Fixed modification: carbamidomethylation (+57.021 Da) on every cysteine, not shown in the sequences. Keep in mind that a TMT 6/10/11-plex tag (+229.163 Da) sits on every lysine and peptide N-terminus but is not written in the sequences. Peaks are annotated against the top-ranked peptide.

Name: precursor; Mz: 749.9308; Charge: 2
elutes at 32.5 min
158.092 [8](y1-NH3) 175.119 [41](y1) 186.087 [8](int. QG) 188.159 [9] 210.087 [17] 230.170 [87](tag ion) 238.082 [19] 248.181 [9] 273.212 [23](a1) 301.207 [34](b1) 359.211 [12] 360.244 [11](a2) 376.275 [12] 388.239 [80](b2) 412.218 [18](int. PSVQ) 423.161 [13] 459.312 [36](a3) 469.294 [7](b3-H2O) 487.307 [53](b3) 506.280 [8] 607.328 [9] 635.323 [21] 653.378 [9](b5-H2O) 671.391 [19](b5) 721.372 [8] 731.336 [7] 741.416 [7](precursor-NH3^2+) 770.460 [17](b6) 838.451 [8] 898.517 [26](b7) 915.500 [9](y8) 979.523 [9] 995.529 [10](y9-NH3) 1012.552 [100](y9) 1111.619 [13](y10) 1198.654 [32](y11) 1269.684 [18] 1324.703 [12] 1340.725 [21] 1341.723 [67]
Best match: ASVPSVQIQGQR - secure
Modified residues: only the fixed ones; Molecular formula: C61[13C]4H112N19[15N]O20; Calculated mass: 1497.8466 Da; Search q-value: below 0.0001; Source protein: Transcriptional repressor p66-alpha (GATAD2A, Q86YP4); Location: 274-285; Protein's organism: Homo sapiens; Precursor neutral mass: 1497.847 Da

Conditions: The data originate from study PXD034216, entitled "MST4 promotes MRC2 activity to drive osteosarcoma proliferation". The sample originates from Homo sapiens. Recorded for this sample: strain: SaOS-2; material: osteosarcoma cells; tmt mix: MST4 overexpression and empty vector control, three replicates each. The digesting enzyme was trypsin. MS instrument: Orbitrap Fusion | fragmentation: HCD.